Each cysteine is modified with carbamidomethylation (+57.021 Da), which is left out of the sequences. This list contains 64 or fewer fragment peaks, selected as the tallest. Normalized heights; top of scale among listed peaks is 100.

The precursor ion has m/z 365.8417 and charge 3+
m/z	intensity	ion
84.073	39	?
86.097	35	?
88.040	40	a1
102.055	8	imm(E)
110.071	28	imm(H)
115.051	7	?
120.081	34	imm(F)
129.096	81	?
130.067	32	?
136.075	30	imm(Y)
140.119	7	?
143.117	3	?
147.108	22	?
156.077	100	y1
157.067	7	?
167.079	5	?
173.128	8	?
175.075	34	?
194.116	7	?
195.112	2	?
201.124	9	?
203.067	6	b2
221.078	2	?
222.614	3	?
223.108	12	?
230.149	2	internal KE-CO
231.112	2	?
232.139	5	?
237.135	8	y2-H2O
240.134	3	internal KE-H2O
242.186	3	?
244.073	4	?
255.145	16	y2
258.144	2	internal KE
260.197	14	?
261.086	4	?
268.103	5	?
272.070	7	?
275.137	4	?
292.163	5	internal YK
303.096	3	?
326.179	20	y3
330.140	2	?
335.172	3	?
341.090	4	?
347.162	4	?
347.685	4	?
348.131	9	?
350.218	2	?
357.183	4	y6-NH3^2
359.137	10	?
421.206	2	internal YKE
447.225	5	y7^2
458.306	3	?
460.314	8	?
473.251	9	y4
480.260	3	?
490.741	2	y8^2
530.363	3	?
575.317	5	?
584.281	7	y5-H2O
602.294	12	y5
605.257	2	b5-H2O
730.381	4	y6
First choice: DSYKEFAVH
Confidence in the match: 0.99
Lower-ranked matches: none found
Chemical formula: C50H70N12O16 | Monoisotopic mass: 1094.5033 Da | Explained intensity: 45% | Backbone bonds with an ion: 8 of 8 | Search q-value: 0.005 | Organism: Mus musculus | Specificity: one end was not made by the enzyme | Residues whose order the peaks leave open: none

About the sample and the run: organism=Mus musculus. Sample conditions: strain: C57BL/6N; material: colonic mucus, MUC2 gel band; genotype: wild type. Enzyme used for proteolysis: trypsin. Mass spectrometer used: Q Exactive HF.